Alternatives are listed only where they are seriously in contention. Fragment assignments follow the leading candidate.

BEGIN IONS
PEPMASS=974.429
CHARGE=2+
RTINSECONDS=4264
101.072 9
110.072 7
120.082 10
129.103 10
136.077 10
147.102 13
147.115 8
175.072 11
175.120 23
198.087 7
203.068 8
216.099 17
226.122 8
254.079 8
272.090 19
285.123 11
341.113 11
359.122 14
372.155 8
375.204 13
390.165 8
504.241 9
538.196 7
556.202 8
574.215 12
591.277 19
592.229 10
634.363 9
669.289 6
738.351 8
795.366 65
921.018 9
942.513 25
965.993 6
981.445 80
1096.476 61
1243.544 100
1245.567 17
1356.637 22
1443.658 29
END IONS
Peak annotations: 175.12 is y1 +R; 375.20 is y3 +AE; 504.24 is y4 +E; 591.28 is y5 +S; 738.35 is y6 +F; 795.37 is y7 +G; 981.45 is y8 +W; 1096.48 is y9 +N(deam); 1243.54 is y10 +F; 1356.64 is y11 +I; 1443.66 is y12 +S; 203.07 is b2 +DS; 592.23 is b6; 272.09 is b3-H2O; 359.12 is b4-H2O; 574.22 is b6-H2O; 175.07 is a2; 198.09 is internal SQ-H2O; 216.10 is internal SQ; 390.17 is internal SSSQ; 101.07 is immonium Q; 120.08 is immonium F
Candidates, best first: {"DSSSQSIFN(deam)WGFSEAER": "99%"}
Theoretical neutral mass: 1946.8283 Da | Matched intensity: 75% | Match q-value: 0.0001 | Source protein: Mitochondrial outer membrane protein OM45 (OM45, P16547) | Location: 111-127 | Neutral mass: 1946.843 Da | Order not shown by the fragments: D1-S2, S3-Q5, A15-E16

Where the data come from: The sample comes from Saccharomyces cerevisiae. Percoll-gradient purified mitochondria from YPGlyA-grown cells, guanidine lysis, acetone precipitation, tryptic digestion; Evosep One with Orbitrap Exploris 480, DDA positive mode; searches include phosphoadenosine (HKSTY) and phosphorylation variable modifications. Recorded for this sample: material: mitochondria; genotype: fmp40 deletion; method: Orbitrap Exploris 480, DDA positive mode. Digestion of the proteins employed trypsin. These are HCD spectra.